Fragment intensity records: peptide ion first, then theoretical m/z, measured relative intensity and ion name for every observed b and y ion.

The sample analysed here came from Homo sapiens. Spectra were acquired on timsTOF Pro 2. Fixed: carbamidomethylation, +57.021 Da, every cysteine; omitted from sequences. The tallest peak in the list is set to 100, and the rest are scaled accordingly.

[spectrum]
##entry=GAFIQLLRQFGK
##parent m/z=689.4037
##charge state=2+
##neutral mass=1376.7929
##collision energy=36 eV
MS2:
276.134 55 (b3)
351.203 68 (y3)
389.218 51 (b4)
479.261 12 (y4)
517.277 23 (b5)
630.361 41 (b6)
635.362 100 (y5)
748.446 34 (y6)
861.531 87 (y7)
899.546 30 (b8)
989.589 36 (y8)
1027.605 18 (b9)
1102.673 21 (y9)
1174.673 28 (b10)
1231.695 41 (b11)

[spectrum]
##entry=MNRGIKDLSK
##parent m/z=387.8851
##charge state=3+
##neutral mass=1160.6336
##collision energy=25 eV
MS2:
234.145 50 (y2)
295.679 71 (y5++)
347.229 27 (y3)
402.192 52 (b3)
408.213 56 (b7++)
459.213 51 (b4)
462.256 26 (y4)
464.755 85 (b8++)
508.271 65 (b9++)
515.804 47 (y9++)
572.297 100 (b5)
590.351 14 (y5)
700.392 37 (b6)
760.456 41 (y7)
815.419 36 (b7)

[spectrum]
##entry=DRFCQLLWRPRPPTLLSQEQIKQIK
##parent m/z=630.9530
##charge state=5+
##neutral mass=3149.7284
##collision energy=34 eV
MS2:
260.197 79 (y2)
379.250 85 (y6++)
388.255 66 (y3)
410.692 58 (b6++)
516.350 53 (y4)
551.317 100 (y9++)
607.859 90 (y10++)
629.434 30 (y5)
707.293 31 (b5)
757.493 41 (y6)
763.451 45 (y13++)
764.901 56 (b11++)
811.977 51 (y14++)
820.377 67 (b6)
886.536 48 (y7)
933.461 54 (b7)
1197.629 63 (b19++)

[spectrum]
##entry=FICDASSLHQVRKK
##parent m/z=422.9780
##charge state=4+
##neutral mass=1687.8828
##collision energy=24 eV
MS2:
261.160 60 (b2)
275.208 42 (y2)
398.251 76 (y6++)
421.190 41 (b3)
431.309 48 (y3)
498.309 69 (y8++)
530.377 38 (y4)
536.217 51 (b4)
541.825 100 (y9++)
577.344 65 (y10++)
580.264 19 (b10++)
607.254 70 (b5)
634.857 25 (y11++)
658.436 45 (y5)
714.872 65 (y12++)
795.495 48 (y6)
1153.680 16 (y10)

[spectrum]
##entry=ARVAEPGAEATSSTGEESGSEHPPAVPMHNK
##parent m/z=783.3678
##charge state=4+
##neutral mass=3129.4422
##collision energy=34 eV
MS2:
441.227 93 (b9++)
476.746 21 (b10++)
527.270 87 (b11++)
527.294 54 (b5)
614.302 8 (b13++)
626.308 70 (y5)
881.448 81 (b9)
952.485 100 (b10)
995.950 60 (y19++)
1053.532 33 (b11)

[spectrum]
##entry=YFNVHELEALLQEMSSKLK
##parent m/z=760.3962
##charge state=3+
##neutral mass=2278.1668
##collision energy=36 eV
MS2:
260.197 58 (y2)
311.139 64 (b2)
411.723 72 (y7++)
425.182 29 (b3)
475.324 76 (y4)
475.752 55 (y8++)
524.250 32 (b4)
532.294 85 (y9++)
552.261 87 (b9++)
562.356 98 (y5)
588.836 22 (y10++)
608.803 46 (b10++)
624.355 57 (y11++)
661.309 49 (b5)
665.346 17 (b11++)
688.876 35 (y12++)
693.396 12 (y6)
729.375 61 (b12++)
790.352 24 (b6)
793.896 59 (b13++)
822.439 29 (y7)
878.469 99 (y15++)
903.436 32 (b7)
928.003 62 (y16++)
950.498 100 (y8)
985.025 49 (y17++)
1032.479 64 (b8)
1063.582 30 (y9)
1067.038 64 (b18++)
1103.516 48 (b9)
1176.666 26 (y10)
1216.600 35 (b10)
1247.703 32 (y11)
1329.684 26 (b11)
1457.742 41 (b12)

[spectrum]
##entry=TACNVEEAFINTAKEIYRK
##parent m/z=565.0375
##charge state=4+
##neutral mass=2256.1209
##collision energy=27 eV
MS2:
447.166 22 (b4)
504.795 49 (y8++)
546.234 26 (b5)
561.817 58 (y9++)
618.359 47 (y10++)
675.277 54 (b6)
691.893 100 (y11++)
708.404 41 (y5)
727.412 64 (y12++)
791.933 44 (y13++)
804.319 26 (b7)
836.499 23 (y6)
856.454 40 (y14++)
875.356 23 (b8)
905.989 30 (y15++)
907.536 14 (y7)
1008.584 23 (y8)
1022.425 38 (b9)
1122.627 31 (y9)

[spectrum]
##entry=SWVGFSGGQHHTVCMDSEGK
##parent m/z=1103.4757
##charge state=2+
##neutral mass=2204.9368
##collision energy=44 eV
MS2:
274.119 77 (b2)
420.209 100 (y4)
906.410 55 (b9)
925.375 70 (y8)
1043.469 48 (b10)
1485.621 9 (y13)

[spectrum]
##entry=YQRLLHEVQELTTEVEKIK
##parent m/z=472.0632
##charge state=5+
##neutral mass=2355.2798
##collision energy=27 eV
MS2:
260.197 38 (y2)
373.226 57 (y6++)
388.292 35 (y3)
406.232 100 (b6++)
423.750 47 (y7++)
448.230 25 (b3)
470.754 52 (b7++)
474.274 50 (y8++)
517.334 35 (y4)
520.288 32 (b8++)
584.317 67 (b9++)
616.403 20 (y5)
648.838 52 (b10++)
674.398 33 (b5)
745.445 31 (y6)
811.457 29 (b6)
846.493 25 (y7)
940.500 10 (b7)
947.541 37 (y8)
1039.568 22 (b8)